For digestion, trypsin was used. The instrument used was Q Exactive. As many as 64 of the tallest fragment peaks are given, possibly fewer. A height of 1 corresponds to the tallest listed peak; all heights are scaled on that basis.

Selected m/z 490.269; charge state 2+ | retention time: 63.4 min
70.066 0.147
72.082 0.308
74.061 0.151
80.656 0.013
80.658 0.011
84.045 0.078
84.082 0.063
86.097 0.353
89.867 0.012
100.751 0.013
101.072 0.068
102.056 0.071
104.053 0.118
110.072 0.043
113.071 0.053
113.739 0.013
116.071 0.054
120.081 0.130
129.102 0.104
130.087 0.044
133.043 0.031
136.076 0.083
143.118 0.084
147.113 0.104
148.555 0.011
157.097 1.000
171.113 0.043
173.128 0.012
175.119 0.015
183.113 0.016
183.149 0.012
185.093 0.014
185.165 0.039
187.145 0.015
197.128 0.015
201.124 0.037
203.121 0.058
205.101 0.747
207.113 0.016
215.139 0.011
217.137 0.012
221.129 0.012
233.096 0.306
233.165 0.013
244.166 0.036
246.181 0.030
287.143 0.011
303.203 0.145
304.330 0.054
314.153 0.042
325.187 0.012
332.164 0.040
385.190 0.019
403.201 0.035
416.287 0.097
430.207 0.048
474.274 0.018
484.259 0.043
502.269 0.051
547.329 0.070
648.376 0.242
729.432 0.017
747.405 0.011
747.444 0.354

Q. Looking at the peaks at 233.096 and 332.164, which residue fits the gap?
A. gap=99.068; residue=valine (V); residue mass=99.068

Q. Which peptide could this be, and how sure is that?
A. TMVTMLGVK - confident

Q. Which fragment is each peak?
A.
72.082  Imm-V
74.061  a1
84.082  Imm-K-NH3
86.097  Imm-L/I
104.053  Imm-M
129.102  y1-H2O
130.087  y1-NH3
143.118  LG-CO internal
147.113  y1
157.097  GV internal
171.113  LG internal
173.128  VT-CO internal
183.113  VT-H2O internal
201.124  VT internal
205.101  a2
233.096  b2
246.181  y2
303.203  y3
314.153  b3-H2O
332.164  b3
403.201  TMLG internal
416.287  y4
547.329  y5
648.376  y6
729.432  y7-H2O
747.444  y7

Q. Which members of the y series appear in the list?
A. y1, y2, y3, y4, y5, y6 and y7.